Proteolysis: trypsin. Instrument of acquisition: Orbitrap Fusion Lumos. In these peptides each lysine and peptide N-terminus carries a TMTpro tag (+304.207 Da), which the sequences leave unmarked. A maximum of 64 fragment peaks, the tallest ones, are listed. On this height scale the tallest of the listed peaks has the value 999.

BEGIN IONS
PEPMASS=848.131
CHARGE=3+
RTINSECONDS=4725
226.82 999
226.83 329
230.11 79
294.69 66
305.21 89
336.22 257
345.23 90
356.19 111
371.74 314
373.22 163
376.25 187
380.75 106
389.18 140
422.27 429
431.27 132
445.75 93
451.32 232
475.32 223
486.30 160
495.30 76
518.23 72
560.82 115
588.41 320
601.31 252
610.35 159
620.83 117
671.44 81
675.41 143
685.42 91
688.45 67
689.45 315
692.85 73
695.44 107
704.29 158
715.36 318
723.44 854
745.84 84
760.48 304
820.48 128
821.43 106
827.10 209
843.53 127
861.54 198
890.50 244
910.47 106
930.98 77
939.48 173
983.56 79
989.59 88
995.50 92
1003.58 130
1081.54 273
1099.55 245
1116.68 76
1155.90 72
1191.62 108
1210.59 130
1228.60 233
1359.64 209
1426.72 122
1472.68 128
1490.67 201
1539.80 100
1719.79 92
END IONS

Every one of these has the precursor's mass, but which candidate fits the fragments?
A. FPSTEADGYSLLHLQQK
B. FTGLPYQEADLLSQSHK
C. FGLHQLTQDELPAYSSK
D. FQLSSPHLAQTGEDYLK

B - FTGLPYQEADLLSQSHK.

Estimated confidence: 0.99
Interpreted peaks: 723.44 -> b4; 890.50 -> y5; 451.32 -> y1; 610.35 -> b3; 704.29 -> int PYQEAD; 675.41 -> y3; 389.18 -> int PYQ; 1003.58 -> y6; 820.48 -> b5; 1426.72 -> b10; 695.44 -> a4; 910.47 -> y13++; 1539.80 -> b11; 445.75 -> y5++; 305.21 -> tag ion; 983.56 -> b6; 1116.68 -> y7; 518.23 -> int PYQE; 294.69 -> y2++